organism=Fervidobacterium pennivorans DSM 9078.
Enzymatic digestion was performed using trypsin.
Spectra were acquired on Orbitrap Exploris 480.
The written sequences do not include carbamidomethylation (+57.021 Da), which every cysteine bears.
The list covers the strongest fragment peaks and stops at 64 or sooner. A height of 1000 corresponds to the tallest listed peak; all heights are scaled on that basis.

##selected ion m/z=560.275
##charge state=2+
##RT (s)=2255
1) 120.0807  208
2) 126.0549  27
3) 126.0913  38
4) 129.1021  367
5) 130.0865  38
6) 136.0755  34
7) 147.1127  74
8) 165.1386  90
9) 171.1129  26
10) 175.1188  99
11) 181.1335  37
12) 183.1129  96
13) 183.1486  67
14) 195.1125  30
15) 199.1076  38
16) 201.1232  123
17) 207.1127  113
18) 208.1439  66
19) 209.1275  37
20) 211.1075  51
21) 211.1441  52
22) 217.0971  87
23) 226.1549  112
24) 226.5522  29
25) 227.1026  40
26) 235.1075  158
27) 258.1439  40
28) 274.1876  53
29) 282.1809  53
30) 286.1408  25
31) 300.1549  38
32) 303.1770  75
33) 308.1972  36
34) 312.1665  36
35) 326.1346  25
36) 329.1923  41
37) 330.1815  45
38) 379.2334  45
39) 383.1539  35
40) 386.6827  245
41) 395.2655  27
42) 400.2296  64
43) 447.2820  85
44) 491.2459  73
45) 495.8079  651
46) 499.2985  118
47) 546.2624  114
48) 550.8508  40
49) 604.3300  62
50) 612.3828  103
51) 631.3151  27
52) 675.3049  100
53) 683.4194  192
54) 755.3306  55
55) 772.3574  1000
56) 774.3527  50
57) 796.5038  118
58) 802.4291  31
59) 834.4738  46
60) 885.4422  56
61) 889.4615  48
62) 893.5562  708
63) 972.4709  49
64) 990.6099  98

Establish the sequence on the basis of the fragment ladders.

The neutral mass is 1118.535 Da for the 2+ precursor at m/z 560.275.

y ladder, starting at 19.018 for water plus a proton, read from the C-terminus:
y1 175.1188: +156.1010 = R
y2 303.1770: +128.0582 = Q
y4 546.2624: +243.0854 = maybe D + Q, or E + N, or G + W; order not shown
y5 675.3049: +129.0425 = E
y6 772.3574: +97.0525 = P
y7 885.4422: +113.0848 = L/I
y8 972.4709: +87.0287 = S
Interval from the last y ion to the full peptide (MH+): 147.07 = F

From these steps alone: FSLPE(243.0854 Da)QR. I and L are not distinguished.

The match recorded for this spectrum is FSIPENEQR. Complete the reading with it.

NE weighs 243.086, for the gap of 243.0854.
Whole peptide: calculated 1118.536 Da, measured 1118.535.

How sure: high, 99%
Peak labels:
mz,ion
120.0807,immonium F
175.1188,y1
207.1127,a2
217.0971,b2-H2O
235.1075,b2
303.1770,y2
330.1815,b3-H2O
386.6827,y6++
546.2624,y4
675.3049,y5
755.3306,y6-NH3
772.3574,y6
885.4422,y7
972.4709,y8